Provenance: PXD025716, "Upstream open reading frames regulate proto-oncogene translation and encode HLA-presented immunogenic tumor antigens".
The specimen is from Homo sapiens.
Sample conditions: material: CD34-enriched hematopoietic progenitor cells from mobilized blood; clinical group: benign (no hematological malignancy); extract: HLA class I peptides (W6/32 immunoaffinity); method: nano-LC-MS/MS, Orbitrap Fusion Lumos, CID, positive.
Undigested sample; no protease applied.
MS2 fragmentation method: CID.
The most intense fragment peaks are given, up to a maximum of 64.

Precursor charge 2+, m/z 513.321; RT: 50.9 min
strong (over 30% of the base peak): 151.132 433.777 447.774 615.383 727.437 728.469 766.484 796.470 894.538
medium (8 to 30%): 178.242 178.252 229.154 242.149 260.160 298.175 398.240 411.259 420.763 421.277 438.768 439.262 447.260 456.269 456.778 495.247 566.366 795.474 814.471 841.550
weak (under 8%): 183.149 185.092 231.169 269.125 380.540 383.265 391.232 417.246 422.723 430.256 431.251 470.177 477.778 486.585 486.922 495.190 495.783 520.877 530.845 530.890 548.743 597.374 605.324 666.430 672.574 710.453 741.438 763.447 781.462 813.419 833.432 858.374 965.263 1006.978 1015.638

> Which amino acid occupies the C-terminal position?
It is leucine or isoleucine (L/I).

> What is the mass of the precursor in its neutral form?
The expression (m/z − 1.00728) × 2 evaluates to 1024.627 Da.

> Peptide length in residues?
Number of residues: 9.

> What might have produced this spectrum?
SPIIVREVI
Posterior probability: 0.98
Other candidates: none found

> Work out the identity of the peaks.
231.169 y2 | 615.383 y5 | 728.469 y6 | 841.550 y7 | 421.277 y7++ | 185.092 b2 | 298.175 b3 | 411.259 b4 | 666.430 b6 | 795.474 b7 | 398.240 b7++ | 894.538 b8 | 447.774 b8++ | 597.374 y5-H2O | 710.453 y6-H2O | 438.768 b8-H2O++ | 439.262 b8-NH3++ | 383.265 a4

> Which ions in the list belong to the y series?
y2, y5, y6 and y7.

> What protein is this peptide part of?
Junctional adhesion molecule-like (JAML, Q86YT9), residues 340 to 348.